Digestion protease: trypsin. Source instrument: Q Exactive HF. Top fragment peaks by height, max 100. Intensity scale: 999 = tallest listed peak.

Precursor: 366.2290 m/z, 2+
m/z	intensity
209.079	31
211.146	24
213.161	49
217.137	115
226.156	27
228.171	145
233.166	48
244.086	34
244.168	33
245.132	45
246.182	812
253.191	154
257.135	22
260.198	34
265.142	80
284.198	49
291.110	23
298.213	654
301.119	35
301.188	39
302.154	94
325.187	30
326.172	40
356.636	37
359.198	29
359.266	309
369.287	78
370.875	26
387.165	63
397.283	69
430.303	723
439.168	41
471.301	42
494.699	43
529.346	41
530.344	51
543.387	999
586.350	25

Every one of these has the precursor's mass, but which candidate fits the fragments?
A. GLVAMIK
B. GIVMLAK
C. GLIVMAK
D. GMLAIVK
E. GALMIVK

Candidate D, GMLAIVK. Matched fragment ions of the b and y series: 1 for A, 0 for B, 1 for C, 5 for D and 2 for E.

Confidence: 0.95
Fragment ions:
  246.182 y2 +VK
  359.266 y3 +I
  430.303 y4 +A
  543.387 y5 +L
  302.154 b3 +GML
  228.171 y2-H2O
  213.161 int IV
  217.137 int ML-CO
  245.132 int ML
  284.198 int AIV
  298.213 int LAI
  397.283 int LAIV